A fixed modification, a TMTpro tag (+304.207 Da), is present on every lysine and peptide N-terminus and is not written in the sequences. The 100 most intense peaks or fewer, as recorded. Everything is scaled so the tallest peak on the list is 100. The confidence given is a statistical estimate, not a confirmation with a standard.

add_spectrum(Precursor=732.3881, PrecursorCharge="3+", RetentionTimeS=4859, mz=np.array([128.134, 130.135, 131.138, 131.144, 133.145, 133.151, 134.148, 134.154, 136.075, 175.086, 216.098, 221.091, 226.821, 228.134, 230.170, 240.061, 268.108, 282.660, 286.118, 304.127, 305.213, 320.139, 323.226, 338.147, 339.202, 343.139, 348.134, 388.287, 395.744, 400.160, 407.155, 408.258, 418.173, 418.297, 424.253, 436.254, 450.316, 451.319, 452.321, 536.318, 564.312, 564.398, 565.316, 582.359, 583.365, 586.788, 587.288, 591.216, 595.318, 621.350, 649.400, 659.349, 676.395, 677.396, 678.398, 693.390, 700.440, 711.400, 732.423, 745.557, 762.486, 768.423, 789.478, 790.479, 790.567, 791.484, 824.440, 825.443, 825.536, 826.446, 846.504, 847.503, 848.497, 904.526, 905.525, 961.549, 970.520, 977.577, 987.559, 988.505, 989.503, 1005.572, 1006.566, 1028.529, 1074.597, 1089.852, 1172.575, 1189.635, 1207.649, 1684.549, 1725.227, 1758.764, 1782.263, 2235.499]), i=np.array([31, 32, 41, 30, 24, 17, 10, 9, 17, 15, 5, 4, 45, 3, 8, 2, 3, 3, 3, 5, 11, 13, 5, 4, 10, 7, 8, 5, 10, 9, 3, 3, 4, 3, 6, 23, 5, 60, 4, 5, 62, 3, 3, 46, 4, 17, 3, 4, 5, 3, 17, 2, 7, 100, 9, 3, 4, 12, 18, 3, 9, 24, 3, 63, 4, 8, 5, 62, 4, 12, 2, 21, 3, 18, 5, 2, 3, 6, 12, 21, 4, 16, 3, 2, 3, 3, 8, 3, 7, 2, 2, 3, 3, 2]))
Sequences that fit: {"MQLIGGTW(ox)YGGEMK": "99%"}
Modifications: oxidation on W8; Bonds covered: 13 of 13; Observed mass: 2194.142 Da
Marked peaks: 128.134 reporter; 130.135 reporter; 131.138 reporter; 131.144 reporter; 133.145 reporter; 133.151 reporter; 134.148 reporter; 134.154 reporter; 136.075 imm Y; 216.098 int. GGT; 221.091 int. YG; 228.134 int. IGG; 286.118 int. TW(ox)-H2O; 304.127 int. TW(ox); 305.213 cleaved tag; 407.155 int. YGGE; 408.258 a1; 418.173 int. GGTW(ox); 436.254 b1; 451.319 y1; 452.321 y1 M+1; 536.318 a2; 564.312 b2; 565.316 b2 M+1; 582.359 y2; 583.365 y2 M+1; 586.788 y7-H2O^2; 587.288 y7-H2O^2 M+1; 649.400 a3; 677.396 b3; 678.398 b3 M+1; 693.390 y3-H2O; 711.400 y3; 762.486 a4; 768.423 y4; 790.479 b4; 791.484 b4 M+1; 825.443 y5; 826.446 y5 M+1; 847.503 b5; 904.526 b6; 905.525 b6 M+1; 977.577 a7; 987.559 b7-H2O; 988.505 y6; 989.503 y6 M+1; 1005.572 b7; 1172.575 y7-H2O; 1189.635 b8-H2O; 1207.649 b8

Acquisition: Enzymatic digestion was performed using trypsin. The mass spectrometer used for acquisition was Orbitrap Fusion Lumos.